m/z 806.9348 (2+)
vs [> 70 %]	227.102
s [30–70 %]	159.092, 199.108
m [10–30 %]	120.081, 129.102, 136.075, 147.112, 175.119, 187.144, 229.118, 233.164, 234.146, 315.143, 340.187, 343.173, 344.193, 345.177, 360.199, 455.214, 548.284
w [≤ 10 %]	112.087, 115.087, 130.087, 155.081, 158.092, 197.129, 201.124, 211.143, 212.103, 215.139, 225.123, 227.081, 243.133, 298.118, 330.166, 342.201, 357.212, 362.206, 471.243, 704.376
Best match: PEIDLLEVGVWQSK (very high)
PTMs: none
Molecular formula: C74H117N17O23
Monoisotopic mass: 1611.8508 Da
Intensity explained: 70%
Bonds covered: 8 of 13
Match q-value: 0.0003
From protein: GH16 domain-containing protein (CHLRE_12g509200v5, A0A2K3D2P5)
Residues: 170-183
Species: Chlamydomonas reinhardtii
Residues the ladder does not order: P1-E2, L5-V8, G9-V10
What each peak is: 129.10 (y1-H2O+), 130.09 (y1-NH3+), 147.11 (y1+), 159.09 (immonium W), 199.11 (a2+), 201.12 (internal ID-CO), 215.14 (internal EI-CO), 225.12 (internal EI-H2O), 227.10 (b2+), 229.12 (internal ID), 234.15 (y2+), 243.13 (internal EI), 315.14 (internal WQ), 340.19 (b3+), 342.20 (internal IDL), 344.19 (y3-H2O+), 345.18 (y3-NH3+), 362.21 (y3+), 455.21 (b4+), 471.24 (internal EIDL), 548.28 (y4+), 704.38 (y6+)

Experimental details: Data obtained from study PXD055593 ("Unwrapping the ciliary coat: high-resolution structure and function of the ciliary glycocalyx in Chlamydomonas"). The biological source of the sample is Chlamydomonas reinhardtii. The digest was prepared with trypsin. For these measurements the instrument was Q Exactive HF and fragmentation was done by HCD.